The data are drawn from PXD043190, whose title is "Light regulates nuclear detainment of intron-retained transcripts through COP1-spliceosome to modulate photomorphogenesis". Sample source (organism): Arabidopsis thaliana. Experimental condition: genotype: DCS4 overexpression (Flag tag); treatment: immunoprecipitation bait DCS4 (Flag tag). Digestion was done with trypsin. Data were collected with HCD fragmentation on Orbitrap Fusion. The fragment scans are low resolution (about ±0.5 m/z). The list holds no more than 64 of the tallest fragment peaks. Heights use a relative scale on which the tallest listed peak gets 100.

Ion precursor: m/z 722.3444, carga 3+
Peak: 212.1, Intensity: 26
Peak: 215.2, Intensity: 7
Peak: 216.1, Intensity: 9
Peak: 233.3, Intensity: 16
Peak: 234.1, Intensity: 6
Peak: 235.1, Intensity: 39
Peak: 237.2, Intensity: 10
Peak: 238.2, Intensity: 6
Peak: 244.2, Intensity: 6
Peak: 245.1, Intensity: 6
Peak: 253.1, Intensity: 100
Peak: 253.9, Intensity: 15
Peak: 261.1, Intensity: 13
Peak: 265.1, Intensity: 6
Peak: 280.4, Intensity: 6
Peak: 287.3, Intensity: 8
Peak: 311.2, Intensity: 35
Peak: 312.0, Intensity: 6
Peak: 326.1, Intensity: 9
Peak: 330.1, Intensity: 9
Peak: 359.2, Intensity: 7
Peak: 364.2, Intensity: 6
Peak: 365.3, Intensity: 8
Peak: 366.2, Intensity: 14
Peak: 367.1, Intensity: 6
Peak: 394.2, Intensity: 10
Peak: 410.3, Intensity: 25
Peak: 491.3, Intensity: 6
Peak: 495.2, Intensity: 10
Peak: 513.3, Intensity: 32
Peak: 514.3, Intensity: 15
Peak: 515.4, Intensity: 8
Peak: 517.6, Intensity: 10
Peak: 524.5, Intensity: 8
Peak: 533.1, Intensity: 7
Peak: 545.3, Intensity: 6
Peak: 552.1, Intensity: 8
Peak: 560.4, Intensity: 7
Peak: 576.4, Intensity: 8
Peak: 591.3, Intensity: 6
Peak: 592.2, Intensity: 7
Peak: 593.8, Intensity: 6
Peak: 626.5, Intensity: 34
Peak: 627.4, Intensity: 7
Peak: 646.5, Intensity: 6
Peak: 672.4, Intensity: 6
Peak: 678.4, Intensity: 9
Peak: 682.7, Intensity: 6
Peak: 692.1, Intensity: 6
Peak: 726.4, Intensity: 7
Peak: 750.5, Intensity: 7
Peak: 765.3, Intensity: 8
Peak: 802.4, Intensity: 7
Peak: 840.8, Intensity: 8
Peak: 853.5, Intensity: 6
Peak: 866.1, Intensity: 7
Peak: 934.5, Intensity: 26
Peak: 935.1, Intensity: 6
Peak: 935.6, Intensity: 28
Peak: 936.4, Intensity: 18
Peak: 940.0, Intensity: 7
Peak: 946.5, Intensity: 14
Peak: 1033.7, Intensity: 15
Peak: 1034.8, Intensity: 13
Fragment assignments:
y2+	253.1
y3+	366.2
y4+	513.3
y5+	626.5
y11++	692.1
b2+	261.1
b5+	533.1
b8+	946.5
y2-H2O+	235.1
y4-H2O+	495.2
y12-H2O++	726.4
b6-H2O+	678.4
b7-H2O+	765.3
a2+	233.3
y5+ isotope	627.4
Likeliest peptide: LFSQGYSYTYDDVIFLPH
Certainty: secure
Formula: C104H141N21O30
Theoretical neutral mass: 2164.0153 Da
Error: -1.8 ppm
Bonds covered: 8 of 17
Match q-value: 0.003
Protein's organism: Arabidopsis thaliana
Order not fixed by the main ion series: L1-F2, S3-G5, Y6-S7, T9-V13, P17-H18